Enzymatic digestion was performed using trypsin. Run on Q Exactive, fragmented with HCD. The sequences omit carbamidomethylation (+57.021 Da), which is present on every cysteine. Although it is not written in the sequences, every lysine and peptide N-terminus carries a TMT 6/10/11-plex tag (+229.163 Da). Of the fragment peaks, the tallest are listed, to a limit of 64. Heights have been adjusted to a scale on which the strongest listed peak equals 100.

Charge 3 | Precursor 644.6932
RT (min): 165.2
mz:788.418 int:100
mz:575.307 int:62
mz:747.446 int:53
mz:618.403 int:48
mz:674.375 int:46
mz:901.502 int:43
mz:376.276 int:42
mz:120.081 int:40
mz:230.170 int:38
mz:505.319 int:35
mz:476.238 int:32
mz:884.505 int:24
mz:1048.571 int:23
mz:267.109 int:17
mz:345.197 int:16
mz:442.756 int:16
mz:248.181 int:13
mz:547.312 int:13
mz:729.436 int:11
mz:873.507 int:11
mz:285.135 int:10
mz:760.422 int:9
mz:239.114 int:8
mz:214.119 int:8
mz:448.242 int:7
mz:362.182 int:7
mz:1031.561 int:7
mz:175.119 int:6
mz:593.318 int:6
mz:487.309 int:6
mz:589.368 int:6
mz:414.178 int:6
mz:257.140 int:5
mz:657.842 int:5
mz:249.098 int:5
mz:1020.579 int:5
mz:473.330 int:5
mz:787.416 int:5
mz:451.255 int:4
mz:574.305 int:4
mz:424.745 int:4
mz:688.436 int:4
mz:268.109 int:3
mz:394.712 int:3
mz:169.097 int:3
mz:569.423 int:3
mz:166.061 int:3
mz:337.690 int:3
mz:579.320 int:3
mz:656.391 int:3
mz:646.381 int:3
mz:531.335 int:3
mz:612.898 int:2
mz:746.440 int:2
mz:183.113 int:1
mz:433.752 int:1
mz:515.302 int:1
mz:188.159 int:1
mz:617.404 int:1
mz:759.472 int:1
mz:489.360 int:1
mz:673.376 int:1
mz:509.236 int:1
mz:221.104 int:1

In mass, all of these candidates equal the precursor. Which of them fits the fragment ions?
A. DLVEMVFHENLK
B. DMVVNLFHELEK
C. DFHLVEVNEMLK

Candidate B: DMVVNLFHELEK. Count of matched b and y ions: 3 for A, 15 for B and 3 for C.

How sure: very strong
Ion assignments: immonium F 120.08, internal VN 214.12, whole tag 230.17, internal HE-28 239.11, internal HE-18 249.10, internal FH-28 257.14, internal HE 267.11, internal FH 285.14, b1 345.20, y1 376.28, internal FHE 414.18, y5-18^2 433.75, y5^2 442.76, a2 448.24, b2 476.24, y2-18 487.31, y2 505.32, internal HELE 509.24, a3 547.31, b3 575.31, b8^2 593.32, y3 618.40, a4 646.38, b9^2 657.84, b4 674.38, y4-18 729.44, y4 747.45, a5 760.42, b5 788.42, a6 873.51, y5 884.51, b6 901.50, a7 1020.58, b7 1048.57